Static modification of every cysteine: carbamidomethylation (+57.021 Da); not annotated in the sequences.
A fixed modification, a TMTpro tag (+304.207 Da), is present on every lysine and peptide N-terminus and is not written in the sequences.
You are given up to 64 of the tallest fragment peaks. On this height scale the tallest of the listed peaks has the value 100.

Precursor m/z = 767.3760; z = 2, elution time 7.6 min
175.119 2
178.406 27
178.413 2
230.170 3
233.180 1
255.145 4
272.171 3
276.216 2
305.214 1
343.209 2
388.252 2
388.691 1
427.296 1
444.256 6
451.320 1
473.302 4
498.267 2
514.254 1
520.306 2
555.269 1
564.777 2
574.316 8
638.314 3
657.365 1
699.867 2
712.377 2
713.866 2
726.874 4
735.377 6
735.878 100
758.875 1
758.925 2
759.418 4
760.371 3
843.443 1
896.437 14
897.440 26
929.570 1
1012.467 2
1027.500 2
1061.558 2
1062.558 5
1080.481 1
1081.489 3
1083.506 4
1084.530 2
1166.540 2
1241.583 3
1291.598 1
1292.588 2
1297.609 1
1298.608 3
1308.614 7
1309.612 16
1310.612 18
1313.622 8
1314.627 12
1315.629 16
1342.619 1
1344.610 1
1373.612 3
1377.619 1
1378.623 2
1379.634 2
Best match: M[Oxidation]ADHWETAPR (fairly confident, 90%)
Elemental formula: C60[13C]7H101N17[15N]2O20S
Cleavages seen: 5 of 9
Observed mass: 1532.737 Da
Order taken from the database: M1-D3, H4-E6
Peaks accounted for: y1+ at 175.119; y2+ at 272.171; y3+ at 343.209; y4+ at 444.256; y7+ at 896.437; b3+ at 638.314; y2-NH3+ at 255.145; b3-CH4SO+ at 574.316; p-CH4SO++ at 735.377; tag ion at 305.214

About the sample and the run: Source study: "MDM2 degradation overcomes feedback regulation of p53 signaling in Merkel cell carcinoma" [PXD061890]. Species: Homo sapiens. Enzymatic digestion was performed using trypsin. Instrument: Orbitrap Fusion Lumos (fragmentation by HCD).